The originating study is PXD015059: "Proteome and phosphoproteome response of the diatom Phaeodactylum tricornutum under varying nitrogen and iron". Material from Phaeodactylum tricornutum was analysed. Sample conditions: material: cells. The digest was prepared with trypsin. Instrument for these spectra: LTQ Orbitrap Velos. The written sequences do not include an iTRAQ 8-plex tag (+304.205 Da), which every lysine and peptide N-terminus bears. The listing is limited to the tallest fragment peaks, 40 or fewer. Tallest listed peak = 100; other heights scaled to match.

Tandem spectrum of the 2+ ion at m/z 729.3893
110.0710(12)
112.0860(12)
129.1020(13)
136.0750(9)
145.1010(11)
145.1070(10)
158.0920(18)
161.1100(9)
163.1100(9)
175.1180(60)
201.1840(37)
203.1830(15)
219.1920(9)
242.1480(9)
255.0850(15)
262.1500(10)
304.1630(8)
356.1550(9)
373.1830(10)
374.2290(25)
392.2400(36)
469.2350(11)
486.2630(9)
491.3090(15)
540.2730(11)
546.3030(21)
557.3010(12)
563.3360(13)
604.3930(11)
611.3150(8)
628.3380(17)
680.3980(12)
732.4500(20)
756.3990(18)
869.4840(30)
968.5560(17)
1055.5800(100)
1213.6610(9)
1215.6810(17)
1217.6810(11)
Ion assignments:
112.0860	imm R-NH3
158.0920	y1-NH3
175.1180	y1
242.1480	internal LQ
304.1630	y2
373.1830	y3-H3PO4
392.2400	b1
486.2630	y4-H3PO4
491.3090	b2
557.3010	y5-H3PO4
604.3930	b3
628.3380	y6-H3PO4
680.3980	precursor-H3PO4++
732.4500	b4
756.3990	y7-H3PO4
869.4840	y8-H3PO4
Matches:
- SVLQAAIS[+79.9663]ER | 0.99
Modified residues: phosphorylation on S8 | Error: +3.2 ppm | Intensity explained: 42% | Bonds covered: 6 of 9 | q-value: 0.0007 | Protein's organism: Phaeodactylum tricornutum | Observed mass: 1456.764 Da